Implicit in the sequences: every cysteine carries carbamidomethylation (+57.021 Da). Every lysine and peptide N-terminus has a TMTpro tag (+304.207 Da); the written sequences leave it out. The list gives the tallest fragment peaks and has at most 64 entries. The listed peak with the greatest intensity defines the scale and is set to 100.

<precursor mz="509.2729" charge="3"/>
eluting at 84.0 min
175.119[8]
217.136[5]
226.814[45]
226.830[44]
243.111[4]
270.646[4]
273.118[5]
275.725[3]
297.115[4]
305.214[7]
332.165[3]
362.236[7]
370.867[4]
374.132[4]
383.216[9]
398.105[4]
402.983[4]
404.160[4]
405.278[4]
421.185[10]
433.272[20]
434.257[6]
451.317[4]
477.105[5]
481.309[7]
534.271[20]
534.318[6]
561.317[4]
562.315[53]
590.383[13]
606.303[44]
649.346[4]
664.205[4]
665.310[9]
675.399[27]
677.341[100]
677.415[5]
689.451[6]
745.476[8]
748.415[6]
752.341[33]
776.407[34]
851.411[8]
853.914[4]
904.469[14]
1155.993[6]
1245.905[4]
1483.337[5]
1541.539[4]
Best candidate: QELVSMLMDR - 0.99
Elemental formula: C58[13C]7H113N15[15N]2O20S2 | Monoisotopic mass: 1524.7965 Da | Share of listed intensity explained: 34% | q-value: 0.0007 | Precursor neutral mass: 1524.797 Da | Stretches of unproven order: M8-D9
Assigned peaks:
175.119[8] y1
217.136[5] unknown
226.814[45] unknown
226.830[44] unknown
243.111[4] unknown
270.646[4] unknown
273.118[5] y2-NH3
275.725[3] unknown
297.115[4] unknown
305.214[7] cleaved tag
332.165[3] internal-SML
362.236[7] unknown
370.867[4] unknown
374.132[4] unknown
383.216[9] unknown
398.105[4] unknown
402.983[4] unknown
404.160[4] y3-NH3
405.278[4] a1
421.185[10] y3
433.272[20] b1
434.257[6] unknown
451.317[4] unknown
477.105[5] unknown
481.309[7] unknown
534.271[20] y4
534.318[6] a2
561.317[4] unknown
562.315[53] b2
590.383[13] unknown
606.303[44] unknown
649.346[4] unknown
664.205[4] unknown
665.310[9] y5
675.399[27] b3
677.341[100] unknown
677.415[5] unknown
689.451[6] unknown
745.476[8] unknown
748.415[6] unknown
752.341[33] y6
776.407[34] unknown
851.411[8] y7
853.914[4] unknown
904.469[14] unknown
1155.993[6] unknown
1245.905[4] unknown
1483.337[5] unknown
1541.539[4] unknown

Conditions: The digestion used trypsin. Data acquired on Orbitrap Fusion Lumos.